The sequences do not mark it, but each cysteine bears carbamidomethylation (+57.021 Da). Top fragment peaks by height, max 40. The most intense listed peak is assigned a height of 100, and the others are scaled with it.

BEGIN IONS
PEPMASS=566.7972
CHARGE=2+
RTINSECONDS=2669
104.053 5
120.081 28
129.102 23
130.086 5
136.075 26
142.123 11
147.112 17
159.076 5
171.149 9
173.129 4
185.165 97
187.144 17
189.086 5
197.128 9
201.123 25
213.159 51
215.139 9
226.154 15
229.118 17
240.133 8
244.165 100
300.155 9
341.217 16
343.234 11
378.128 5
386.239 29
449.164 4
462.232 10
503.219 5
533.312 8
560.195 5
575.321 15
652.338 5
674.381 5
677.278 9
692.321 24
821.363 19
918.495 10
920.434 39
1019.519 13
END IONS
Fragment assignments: 147.112 (y1+) | 244.165 (y2+) | 692.321 (y6+) | 821.363 (y7+) | 920.434 (y8+) | 213.159 (b2+) | 129.102 (y1-H2O+) | 130.086 (y1-NH3+) | 226.154 (y2-H2O+) | 185.165 (a2+) | 201.123 (VE-CO internal) | 229.118 (VE internal) | 300.155 (VEA internal) | 378.128 (FDD internal) | 449.164 (AFDD internal) | 120.081 (immonium F)
ID: IVVEAFDDPK [confident, 99%]
Modifications: none
Molecular formula: C52H81N11O17
Monoisotopic mass: 1131.5812 Da
Precursor mass error: -1.2 ppm
Intensity explained: 66%
Observed mass: 1131.580 Da
Order taken from the database: I1-V2, A5-D8

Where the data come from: Proteins were digested with trypsin. Tandem mass spectra were obtained on Q Exactive.